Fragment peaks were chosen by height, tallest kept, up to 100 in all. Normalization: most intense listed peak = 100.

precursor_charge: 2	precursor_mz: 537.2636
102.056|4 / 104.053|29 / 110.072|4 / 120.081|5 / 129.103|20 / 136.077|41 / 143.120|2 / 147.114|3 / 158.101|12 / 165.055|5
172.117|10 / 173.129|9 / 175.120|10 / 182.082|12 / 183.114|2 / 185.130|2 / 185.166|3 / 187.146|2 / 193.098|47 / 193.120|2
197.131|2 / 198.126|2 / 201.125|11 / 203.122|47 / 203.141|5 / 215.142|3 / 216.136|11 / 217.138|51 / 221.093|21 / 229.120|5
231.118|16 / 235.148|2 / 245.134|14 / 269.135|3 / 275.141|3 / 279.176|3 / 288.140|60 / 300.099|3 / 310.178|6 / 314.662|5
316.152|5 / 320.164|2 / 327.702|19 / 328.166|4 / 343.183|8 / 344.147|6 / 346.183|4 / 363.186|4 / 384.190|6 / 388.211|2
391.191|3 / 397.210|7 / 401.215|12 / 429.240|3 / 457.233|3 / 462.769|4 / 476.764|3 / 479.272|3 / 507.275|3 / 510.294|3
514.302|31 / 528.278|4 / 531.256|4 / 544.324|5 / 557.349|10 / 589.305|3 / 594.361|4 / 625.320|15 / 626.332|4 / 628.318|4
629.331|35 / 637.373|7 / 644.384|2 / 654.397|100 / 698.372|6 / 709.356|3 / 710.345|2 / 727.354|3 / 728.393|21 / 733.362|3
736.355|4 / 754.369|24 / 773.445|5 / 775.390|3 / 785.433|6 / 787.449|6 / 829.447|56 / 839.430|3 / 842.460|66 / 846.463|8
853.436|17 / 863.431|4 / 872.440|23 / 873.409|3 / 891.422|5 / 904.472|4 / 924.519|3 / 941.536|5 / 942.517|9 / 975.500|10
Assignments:
182.082  y1 +Y
310.178  y2 +K
397.210  y3 +S
510.294  y4 +L
625.320  y5 +D
754.369  y6 +E
853.436  y7 +V
221.093  b2 +GY
320.164  b3 +V
736.355  y6-H2O
193.098  a2
102.056  Imm-E
136.077  Imm-Y
Proposed peptides: {"GYVEDLSKY": 0.98}
Formula: C49H72N10O17
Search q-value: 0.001
Cleavage: one end was not made by the enzyme
Residues the ladder does not order: G1-Y2

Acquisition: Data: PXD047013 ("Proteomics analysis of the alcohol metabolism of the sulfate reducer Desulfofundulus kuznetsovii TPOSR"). Species sampled: Desulfofundulus sp. TPOSR. The sample: strain: TPOSR (DSM 110707); genome: GCF_011393055.1; material: cells; treatment: methanol (20 mM) as electron donor; time: mid-exponential phase. The protease here was trypsin. Instrument = Orbitrap Exploris 480; fragmentation = HCD.